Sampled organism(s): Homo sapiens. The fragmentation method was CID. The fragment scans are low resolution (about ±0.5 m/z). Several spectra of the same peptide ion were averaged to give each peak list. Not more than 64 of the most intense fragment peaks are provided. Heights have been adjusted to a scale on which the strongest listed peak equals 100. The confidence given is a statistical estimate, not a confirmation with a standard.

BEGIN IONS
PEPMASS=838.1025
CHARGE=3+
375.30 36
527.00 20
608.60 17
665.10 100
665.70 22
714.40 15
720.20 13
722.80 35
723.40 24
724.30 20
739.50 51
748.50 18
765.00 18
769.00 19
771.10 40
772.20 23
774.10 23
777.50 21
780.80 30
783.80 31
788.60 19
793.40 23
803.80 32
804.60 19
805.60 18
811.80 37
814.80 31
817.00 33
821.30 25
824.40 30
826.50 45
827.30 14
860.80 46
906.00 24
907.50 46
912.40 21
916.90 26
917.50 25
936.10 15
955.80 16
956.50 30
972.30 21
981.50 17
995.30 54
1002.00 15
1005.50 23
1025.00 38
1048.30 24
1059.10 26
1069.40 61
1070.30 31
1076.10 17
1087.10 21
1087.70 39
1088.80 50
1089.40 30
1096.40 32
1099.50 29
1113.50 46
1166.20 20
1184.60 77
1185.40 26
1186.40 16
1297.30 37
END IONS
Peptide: YGEDSKLIYDLKDQGGELLSLR - 99%
Modified residues: none
Chemical formula: C111H178N28O38
Bond coverage: 15 of 21
Taxon: Homo sapiens
Residues whose order the peaks leave open: E3-D4, Q14-E17, L21-R22
Fragment annotation:
y3	375.30
y11^2+	608.60
y12^2+	665.10
y13^2+	722.80
y20^3+	765.00
b13^2+	771.10
y21^3+	783.80
b7	793.40
y14^2+	803.80
y15^2+	860.80
y16^2+	916.90
b17^2+	956.50
y17-H2O^2+ or y9	972.30
y17^2+	981.50
y18^2+	1025.00
b9 or b19^2+	1069.40
y10	1087.70
b20^2+	1113.50
b10	1184.60
b10 isotope	1185.40